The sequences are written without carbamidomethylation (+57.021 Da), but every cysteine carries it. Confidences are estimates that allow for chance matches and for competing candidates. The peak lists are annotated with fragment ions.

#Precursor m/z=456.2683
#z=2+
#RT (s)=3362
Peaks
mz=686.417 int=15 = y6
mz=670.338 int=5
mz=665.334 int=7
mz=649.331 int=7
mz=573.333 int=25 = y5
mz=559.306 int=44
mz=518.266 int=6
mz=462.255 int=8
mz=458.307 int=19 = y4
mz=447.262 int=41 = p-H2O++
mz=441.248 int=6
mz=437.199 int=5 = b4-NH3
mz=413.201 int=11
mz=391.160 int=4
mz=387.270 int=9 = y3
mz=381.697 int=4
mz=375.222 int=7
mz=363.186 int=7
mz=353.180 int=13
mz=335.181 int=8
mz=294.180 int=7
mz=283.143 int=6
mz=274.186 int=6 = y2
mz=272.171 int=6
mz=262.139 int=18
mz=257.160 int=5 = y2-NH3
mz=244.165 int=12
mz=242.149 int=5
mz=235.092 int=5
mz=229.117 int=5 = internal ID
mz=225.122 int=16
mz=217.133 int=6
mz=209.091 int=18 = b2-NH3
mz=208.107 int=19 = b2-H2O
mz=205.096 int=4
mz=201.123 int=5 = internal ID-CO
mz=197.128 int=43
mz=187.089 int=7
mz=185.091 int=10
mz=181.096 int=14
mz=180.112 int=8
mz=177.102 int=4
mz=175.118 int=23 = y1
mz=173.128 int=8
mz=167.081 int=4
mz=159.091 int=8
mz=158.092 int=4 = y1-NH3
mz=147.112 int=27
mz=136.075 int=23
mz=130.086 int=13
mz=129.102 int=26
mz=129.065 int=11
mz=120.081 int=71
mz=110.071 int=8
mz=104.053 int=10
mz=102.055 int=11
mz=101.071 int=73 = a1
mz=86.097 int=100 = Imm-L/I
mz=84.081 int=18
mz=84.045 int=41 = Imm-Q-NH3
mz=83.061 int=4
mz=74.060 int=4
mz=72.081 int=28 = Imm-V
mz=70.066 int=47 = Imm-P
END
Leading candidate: QPIDALVR
P(correct): 99%
Competing matches: -
Precursor mass error: -1.7 ppm
Explained intensity: 47%
Bond coverage: 6 of 7
Protein match: Vitellogenin domain-containing protein (apobb.1, A0A671W882)
Species: Sparus aurata
Order taken from the database: Q1-P2

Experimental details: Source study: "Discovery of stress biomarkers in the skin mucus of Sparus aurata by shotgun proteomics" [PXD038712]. Sample origin: Sparus aurata. Recorded for this sample: material: skin mucus; treatment: hypoxia. Proteolytic enzyme: trypsin. These spectra were measured on Q Exactive.